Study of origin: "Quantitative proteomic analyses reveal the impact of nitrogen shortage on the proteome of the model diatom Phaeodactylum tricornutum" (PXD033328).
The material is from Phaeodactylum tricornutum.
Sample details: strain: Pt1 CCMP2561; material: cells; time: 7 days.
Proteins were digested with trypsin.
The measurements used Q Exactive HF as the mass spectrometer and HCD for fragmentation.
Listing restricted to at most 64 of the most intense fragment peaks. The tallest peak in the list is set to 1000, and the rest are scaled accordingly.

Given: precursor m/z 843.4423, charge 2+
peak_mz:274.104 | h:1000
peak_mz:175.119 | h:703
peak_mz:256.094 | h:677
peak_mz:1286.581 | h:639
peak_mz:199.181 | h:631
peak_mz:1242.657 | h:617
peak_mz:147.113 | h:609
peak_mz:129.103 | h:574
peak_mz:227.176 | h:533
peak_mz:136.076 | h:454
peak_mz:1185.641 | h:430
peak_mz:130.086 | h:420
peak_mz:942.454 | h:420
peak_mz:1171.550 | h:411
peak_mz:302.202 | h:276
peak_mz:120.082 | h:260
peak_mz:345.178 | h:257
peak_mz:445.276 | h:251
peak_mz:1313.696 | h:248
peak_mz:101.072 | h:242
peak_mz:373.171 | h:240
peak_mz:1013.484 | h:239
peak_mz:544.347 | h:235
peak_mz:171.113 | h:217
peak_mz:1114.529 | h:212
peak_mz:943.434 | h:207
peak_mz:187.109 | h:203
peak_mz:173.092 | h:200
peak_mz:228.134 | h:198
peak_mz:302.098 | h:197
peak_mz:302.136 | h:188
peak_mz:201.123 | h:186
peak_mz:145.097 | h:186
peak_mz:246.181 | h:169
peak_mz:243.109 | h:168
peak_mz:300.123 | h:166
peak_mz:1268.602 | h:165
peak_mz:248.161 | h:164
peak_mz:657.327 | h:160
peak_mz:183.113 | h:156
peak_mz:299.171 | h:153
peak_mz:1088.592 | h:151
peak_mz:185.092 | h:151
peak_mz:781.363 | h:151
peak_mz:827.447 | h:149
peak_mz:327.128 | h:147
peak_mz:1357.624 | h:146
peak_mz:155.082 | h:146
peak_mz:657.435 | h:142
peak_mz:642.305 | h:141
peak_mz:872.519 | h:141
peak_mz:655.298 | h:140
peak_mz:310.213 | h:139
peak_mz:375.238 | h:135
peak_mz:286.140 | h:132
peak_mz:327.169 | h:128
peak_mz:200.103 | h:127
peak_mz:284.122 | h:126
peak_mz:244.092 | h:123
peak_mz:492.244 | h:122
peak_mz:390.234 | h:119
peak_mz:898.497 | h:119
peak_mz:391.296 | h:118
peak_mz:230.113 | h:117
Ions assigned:
274.104 → b3+
256.094 → b3-H2O+
1242.657 → y12+
147.113 → y1+
129.103 → y1-H2O+
1185.641 → y11+
130.086 → y1-NH3+
345.178 → a4+
445.276 → y4+
1313.696 → y13+
101.072 → Q immonium
373.171 → b4+
544.347 → y5+
228.134 → VAG internal
302.136 → SDV internal
246.181 → y2+
299.171 → VAQ internal
1088.592 → y10+
657.435 → y6+
642.305 → PSESQL internal
872.519 → y8+
286.140 → DVA internal
284.122 → SDV-H2O internal
Leading candidate: ASDVAGPSESQLVAQVK
Confidence: almost certain
Next best: none in contention
Modified residues: none
Formula: C71H120N20O27
Theoretical neutral mass: 1684.8632 Da
Intensity explained: 44%
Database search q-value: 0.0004
Protein match: PPIase cyclophilin-type domain-containing protein (PTTT1_LOCUS42524, A0A8J9SEL2)
Position in protein: 56-72
Taxon: Phaeodactylum tricornutum
Observed mass: 1684.870 Da